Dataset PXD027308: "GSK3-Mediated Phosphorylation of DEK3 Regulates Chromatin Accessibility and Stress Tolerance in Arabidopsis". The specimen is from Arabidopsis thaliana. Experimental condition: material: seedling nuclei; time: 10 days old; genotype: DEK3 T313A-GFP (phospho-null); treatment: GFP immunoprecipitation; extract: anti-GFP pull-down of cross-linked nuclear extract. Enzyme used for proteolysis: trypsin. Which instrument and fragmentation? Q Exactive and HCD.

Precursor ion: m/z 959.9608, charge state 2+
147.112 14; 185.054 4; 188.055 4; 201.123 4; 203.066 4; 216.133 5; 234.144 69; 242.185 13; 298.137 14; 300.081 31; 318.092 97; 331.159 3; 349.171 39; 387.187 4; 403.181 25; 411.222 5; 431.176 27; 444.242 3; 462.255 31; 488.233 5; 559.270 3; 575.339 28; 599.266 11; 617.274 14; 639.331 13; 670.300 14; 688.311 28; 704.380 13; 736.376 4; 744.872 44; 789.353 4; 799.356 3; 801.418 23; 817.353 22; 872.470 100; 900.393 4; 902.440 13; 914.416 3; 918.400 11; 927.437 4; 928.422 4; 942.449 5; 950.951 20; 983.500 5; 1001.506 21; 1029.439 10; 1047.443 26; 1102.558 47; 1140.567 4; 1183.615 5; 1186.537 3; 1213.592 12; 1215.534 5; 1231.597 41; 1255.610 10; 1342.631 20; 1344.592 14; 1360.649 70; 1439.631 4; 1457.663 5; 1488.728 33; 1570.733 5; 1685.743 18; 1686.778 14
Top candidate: DSDIKEETEPAELLDSK
Conf.: 99%
Modifications: none | Formula: C80H131N19O35 | Monoisotopic mass: 1917.9055 Da | Observed mass: 1917.907 Da
Ion assignments:
147.112	y1
185.054	b2-H2O
203.066	b2
216.133	y2-H2O
234.144	y2
242.185	internal-IK
298.137	internal-EPA
300.081	b3-H2O
318.092	b3
331.159	y3-H2O
349.171	y3
387.187	internal-KEE
403.181	a4
411.222	internal-PAEL
431.176	b4
444.242	y4-H2O
462.255	y4
488.233	internal-KEET
559.270	b5
575.339	y5
599.266	b11-H2O 2+
639.331	internal-PAELLD
670.300	b6-H2O
688.311	b6
704.380	y6
744.872	y13 2+
801.418	y14 2+
817.353	b7
872.470	y8
900.393	b8-H2O
902.440	y16 2+
918.400	b8
950.951	precursor-H2O 2+
983.500	y9-H2O
1001.506	y9
1029.439	b9-H2O
1047.443	b9
1102.558	y10
1213.592	y11-H2O
1215.534	b11
1231.597	y11
1342.631	y12-H2O
1360.649	y12
1439.631	b13-H2O
1457.663	b13
1488.728	y13
1570.733	b14